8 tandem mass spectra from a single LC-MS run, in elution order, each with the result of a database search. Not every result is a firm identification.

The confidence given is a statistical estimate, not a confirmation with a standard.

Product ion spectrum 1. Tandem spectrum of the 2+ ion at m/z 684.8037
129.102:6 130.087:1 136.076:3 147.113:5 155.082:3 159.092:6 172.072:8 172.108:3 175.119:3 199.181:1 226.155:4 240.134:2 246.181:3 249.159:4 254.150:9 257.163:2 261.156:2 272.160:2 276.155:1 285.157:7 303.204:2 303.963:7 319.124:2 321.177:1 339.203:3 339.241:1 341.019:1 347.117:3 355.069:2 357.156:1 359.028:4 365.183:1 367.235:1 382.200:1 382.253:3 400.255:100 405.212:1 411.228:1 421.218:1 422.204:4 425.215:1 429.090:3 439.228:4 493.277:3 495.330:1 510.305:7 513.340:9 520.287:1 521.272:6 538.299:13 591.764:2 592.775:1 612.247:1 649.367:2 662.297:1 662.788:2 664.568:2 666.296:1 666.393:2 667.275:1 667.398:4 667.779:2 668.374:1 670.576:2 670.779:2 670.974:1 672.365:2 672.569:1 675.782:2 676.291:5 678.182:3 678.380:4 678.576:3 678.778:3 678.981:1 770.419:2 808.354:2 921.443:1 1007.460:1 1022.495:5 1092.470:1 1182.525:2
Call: WC(cam)TISTHEANK with a sodium ion in place of a proton (+21.982 Da); the site is not settled 40%
Identified fragments: y1-H2O at 129.102, W immonium at 159.092, y1 at 147.113, y9 at 1022.495, precursor-NH3^2+ at 676.291, b2 at 347.117, y10 at 1182.525, y7 at 808.354, y10^2+ at 591.764, y2 at 261.156, a2 at 319.124, y1-NH3 at 130.087, y8 at 921.443

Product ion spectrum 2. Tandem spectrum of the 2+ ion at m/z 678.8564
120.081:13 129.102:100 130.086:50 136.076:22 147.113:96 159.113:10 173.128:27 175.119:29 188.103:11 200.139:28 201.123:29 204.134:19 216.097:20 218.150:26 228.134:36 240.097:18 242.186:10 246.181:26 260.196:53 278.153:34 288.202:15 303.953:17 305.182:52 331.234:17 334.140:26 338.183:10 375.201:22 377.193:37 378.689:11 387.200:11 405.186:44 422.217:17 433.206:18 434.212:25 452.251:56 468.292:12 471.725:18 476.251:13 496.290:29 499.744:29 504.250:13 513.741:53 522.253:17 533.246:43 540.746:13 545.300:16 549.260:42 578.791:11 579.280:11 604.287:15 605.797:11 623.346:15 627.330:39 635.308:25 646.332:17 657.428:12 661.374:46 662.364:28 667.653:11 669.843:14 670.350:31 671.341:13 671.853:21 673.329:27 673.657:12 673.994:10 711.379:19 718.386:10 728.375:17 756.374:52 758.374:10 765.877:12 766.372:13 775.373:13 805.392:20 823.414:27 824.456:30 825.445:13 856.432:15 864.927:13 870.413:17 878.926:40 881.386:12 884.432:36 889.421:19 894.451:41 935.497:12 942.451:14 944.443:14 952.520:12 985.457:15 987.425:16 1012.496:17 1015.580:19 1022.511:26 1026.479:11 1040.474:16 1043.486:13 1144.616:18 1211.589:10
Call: LN(-nh3)GHQLENHALK 30% / LNGHQ(-nh3)LENHALK 25%
The peaks do not settle the modification site.
Identified fragments, taking the likeliest candidate: y1-H2O at 129.102, y1 at 147.113, b9^2+ at 513.741, y2 at 260.196, y1-NH3 at 130.086, b4 at 405.186, b5 at 533.246, b10^2+ at 549.260, a4 at 377.193, y7 at 824.456, b8 at 889.421, y6 at 711.379, y3 at 331.234, b6 at 646.332, precursor-H2O^2+ at 669.843, b7 at 775.373, b10-NH3^2+ at 540.746, y8 at 952.520, y8-NH3 at 935.497, y4 at 468.292, b11^2+ at 605.797, b9 at 1026.479, y2-H2O at 242.186

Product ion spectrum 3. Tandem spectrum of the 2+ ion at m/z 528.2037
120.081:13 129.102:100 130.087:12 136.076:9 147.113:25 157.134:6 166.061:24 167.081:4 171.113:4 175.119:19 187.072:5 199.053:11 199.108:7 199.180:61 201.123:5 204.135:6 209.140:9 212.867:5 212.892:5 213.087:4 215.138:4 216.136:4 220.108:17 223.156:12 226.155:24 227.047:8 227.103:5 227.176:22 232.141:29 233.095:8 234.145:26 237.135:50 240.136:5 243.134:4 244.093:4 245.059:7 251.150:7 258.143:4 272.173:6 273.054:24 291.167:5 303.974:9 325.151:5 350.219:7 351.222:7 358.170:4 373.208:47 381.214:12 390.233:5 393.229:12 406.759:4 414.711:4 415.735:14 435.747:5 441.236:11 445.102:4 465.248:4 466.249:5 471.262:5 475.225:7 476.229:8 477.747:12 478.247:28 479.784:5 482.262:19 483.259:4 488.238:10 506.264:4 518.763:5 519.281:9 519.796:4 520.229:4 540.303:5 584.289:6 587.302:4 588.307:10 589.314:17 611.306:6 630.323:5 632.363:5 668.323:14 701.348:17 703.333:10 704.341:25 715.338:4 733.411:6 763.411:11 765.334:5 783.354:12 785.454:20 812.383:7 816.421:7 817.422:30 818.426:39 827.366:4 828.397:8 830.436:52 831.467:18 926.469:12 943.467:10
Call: C(pyrocam)EDGETFSK 40%
Identified fragments: y1-H2O at 129.102, y2 at 234.145, y1 at 147.113, b2 at 273.054, y4 at 482.262, y6 at 668.323, F immonium at 120.081, y7 at 783.354, y3 at 381.214, y1-NH3 at 130.087, a2 at 245.059, y5 at 611.306, y7-H2O at 765.334, b4 at 445.102, y2-H2O at 216.136

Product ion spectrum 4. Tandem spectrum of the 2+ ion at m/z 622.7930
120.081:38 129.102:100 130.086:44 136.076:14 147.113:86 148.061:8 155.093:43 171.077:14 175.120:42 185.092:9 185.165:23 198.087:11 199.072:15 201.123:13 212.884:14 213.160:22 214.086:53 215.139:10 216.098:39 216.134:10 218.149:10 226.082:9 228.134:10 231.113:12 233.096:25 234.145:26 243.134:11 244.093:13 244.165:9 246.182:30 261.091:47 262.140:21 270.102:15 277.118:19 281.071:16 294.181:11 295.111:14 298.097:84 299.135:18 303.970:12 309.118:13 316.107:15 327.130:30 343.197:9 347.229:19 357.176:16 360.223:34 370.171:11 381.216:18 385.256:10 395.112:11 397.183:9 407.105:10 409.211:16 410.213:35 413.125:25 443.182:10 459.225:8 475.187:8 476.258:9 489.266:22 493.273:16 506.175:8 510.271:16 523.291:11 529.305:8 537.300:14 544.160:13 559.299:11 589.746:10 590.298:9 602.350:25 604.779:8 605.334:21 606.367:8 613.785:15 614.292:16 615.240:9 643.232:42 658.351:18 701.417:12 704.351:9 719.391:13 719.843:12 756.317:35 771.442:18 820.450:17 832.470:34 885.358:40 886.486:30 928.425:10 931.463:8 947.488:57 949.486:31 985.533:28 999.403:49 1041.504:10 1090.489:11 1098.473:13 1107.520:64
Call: HC(cam)N(deam)MVLENVK 99%
Calculated mass: 1243.5689 Da
Identified fragments: y1-H2O at 129.102, y1 at 147.113, b2 at 298.097, y9 at 1107.520, y8 at 947.488, b8 at 999.403, y1-NH3 at 130.086, b5 at 643.232, b7 at 885.358, b6 at 756.317, y3 at 360.223, y7 at 832.470, y2 at 246.182, b3 at 413.125, y5 at 602.350, y4 at 489.266, precursor-H2O^2+ isotope at 614.292, int(LEN) at 357.176, precursor-H2O^2+ at 613.785, a2 at 270.102, b9 at 1098.473, b4 at 544.160, y6 at 701.417, b3-H2O at 395.112, y9-NH3 at 1090.489, int(C(cam)N(deam)M) at 407.105, b7^2+ at 443.182, y3-NH3 at 343.197, a5 at 615.240, int(N(deam)MVL) at 459.225, int(C(cam)N(deam)MV) at 506.175

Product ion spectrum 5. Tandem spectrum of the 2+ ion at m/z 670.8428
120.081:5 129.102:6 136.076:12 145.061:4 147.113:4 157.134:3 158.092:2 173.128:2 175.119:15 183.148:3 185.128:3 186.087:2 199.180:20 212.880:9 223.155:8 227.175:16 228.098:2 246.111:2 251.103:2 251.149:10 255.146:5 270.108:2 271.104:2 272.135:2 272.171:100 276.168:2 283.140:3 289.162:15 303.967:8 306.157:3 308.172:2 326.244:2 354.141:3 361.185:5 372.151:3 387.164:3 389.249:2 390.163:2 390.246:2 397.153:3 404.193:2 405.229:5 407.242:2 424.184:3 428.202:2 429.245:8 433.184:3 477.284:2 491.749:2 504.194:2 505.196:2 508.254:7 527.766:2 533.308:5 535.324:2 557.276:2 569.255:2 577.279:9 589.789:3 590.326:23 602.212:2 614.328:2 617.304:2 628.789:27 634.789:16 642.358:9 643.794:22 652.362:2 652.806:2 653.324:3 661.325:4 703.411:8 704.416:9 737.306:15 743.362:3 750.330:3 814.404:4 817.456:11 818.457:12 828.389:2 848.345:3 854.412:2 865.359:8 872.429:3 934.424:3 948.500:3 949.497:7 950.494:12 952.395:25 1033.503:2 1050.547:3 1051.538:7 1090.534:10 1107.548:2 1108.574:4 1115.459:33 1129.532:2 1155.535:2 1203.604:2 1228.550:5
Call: HIGVC(cam)ISVAN(deam)NR 60% / HLGVC(cam)ISVAN(deam)NR 20% / HIGVC(cam)ISVANN(deam)R 5%
Identified fragments, taking the likeliest candidate: y2 at 289.162, y1 at 175.119, y10 at 1090.534, b2 at 251.149, a2 at 223.155, y9-H2O^2+ at 508.254, y6 at 661.325, y8 at 934.424, y3-NH3 at 387.164, y9 at 1033.503, y5-NH3 at 557.276, y2-NH3 at 272.135, y1-NH3 at 158.092, y11 at 1203.604, b4 at 407.242, y3 at 404.193, b3 at 308.172

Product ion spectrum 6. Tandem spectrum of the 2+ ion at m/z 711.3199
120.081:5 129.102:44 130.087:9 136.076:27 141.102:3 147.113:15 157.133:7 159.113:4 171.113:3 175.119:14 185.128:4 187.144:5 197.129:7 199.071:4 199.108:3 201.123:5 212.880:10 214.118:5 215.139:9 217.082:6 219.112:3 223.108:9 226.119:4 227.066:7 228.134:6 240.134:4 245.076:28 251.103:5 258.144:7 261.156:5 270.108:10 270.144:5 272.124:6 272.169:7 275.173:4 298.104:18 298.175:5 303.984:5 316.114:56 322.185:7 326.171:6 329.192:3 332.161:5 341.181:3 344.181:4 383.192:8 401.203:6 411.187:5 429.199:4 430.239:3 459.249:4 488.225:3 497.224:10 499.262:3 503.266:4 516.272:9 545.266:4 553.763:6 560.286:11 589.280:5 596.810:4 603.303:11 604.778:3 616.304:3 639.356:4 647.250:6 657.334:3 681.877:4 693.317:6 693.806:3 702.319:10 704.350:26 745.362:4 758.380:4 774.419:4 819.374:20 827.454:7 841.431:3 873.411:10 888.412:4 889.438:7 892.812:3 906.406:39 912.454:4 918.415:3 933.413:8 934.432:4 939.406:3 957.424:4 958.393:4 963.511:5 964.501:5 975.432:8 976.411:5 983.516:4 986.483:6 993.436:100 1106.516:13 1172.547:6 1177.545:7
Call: EDALSSDTSGHFR 99%
Calculated mass: 1420.6219 Da
Identified fragments: y9 at 993.436, b3 at 316.114, y8 at 906.406, b2 at 245.076, y6 at 704.350, y7 at 819.374, b3-H2O at 298.104, y1 at 175.119, y10 at 1106.516, y5 at 603.303, y9^2+ at 497.224, precursor-H2O^2+ at 702.319, y4 at 516.272, y9-H2O at 975.432, y2 at 322.185, y11 at 1177.545, b2-H2O at 227.066, int(AL-CO) at 157.133, a4 at 401.203, y10^2+ at 553.763, a2 at 217.082, int(LS) at 201.123, F immonium at 120.081, b4-H2O at 411.187, y11^2+ at 589.280, y9-NH3 at 976.411, b4 at 429.199, y8-H2O at 888.412, int(AL) at 185.128, y3 at 459.249, y9-H2O^2+ at 488.225

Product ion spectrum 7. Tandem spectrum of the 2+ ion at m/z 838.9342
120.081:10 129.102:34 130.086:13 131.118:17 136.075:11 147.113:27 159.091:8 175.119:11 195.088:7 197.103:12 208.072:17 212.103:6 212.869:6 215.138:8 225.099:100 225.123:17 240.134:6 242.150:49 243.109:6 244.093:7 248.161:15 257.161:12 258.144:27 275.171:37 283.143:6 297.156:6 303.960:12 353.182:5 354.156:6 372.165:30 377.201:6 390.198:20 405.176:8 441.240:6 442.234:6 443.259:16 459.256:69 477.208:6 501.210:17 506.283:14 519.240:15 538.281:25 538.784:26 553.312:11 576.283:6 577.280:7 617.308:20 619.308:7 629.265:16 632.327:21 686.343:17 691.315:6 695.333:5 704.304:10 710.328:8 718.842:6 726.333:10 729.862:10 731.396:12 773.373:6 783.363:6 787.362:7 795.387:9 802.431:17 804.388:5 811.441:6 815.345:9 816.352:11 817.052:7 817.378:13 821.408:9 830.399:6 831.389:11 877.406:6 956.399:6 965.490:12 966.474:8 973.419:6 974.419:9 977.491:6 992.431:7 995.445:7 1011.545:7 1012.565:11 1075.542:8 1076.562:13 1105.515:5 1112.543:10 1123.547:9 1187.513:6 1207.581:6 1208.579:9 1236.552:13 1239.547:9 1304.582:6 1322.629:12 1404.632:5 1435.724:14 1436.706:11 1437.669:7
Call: LQLDNQYAVLEN(deam)QK 99%
Calculated mass: 1675.8417 Da
Identified fragments: b2 at 242.150, y2 at 275.171, y1-H2O at 129.102, y2-NH3 at 258.144, y1 at 147.113, y9-H2O^2+ isotope at 538.784, y9-H2O^2+ at 538.281, y5 at 632.327, y3 at 390.198, b2-NH3 at 225.123, y7 at 802.431, y4 at 519.240, y12 at 1435.724, y1-NH3 at 130.086, y11 at 1322.629, y2-H2O at 257.161, y8 at 965.490, y6 at 731.396, Y immonium at 136.075, y9-H2O at 1075.542, int(NQYA) at 477.208, y13-H2O^2+ at 773.373, y10 at 1207.581, b6-NH3 at 695.333

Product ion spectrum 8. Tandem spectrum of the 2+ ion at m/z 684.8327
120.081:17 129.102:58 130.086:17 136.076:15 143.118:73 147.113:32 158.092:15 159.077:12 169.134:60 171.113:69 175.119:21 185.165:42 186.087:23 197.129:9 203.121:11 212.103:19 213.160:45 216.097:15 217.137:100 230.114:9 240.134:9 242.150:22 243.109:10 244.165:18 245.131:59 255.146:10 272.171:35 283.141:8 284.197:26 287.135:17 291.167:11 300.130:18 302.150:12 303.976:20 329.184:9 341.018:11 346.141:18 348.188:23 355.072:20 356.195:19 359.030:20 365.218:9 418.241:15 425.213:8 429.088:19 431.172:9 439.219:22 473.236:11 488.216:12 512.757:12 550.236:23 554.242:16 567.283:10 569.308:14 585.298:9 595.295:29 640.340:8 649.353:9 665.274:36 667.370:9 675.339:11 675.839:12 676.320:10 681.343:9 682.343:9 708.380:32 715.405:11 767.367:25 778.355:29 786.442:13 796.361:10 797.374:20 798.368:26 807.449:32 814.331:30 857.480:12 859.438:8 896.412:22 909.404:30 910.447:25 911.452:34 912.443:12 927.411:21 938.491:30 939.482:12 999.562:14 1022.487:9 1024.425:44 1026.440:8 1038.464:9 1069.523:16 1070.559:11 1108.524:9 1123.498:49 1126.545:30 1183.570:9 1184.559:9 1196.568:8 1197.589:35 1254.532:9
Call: NANMMVLGHEPR 90%
Calculated mass: 1367.6438 Da
Identified fragments: y2 at 272.171, y6 at 708.380, y7 at 807.449, y8 at 938.491, y5 at 595.295, b2 at 186.087, y1 at 175.119, b3 at 300.130, y9 at 1069.523, a2 at 158.092, y2-NH3 at 255.146, precursor-NH3^2+ at 676.320, b4 at 431.172, y10 at 1183.570

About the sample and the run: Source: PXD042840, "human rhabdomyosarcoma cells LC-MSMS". Species of origin: Homo sapiens. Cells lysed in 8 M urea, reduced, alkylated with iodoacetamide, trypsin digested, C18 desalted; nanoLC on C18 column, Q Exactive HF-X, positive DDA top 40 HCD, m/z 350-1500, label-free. Experimental condition: strain: RD cell line; EV-A71 strain H; material: cells; medium: DMEM with 2% FBS; treatment: EV-A71 infection + vehicle (PBS); dose: MOI 0.01; time: 24 h. Proteolysis: trypsin. Fragmentation = HCD.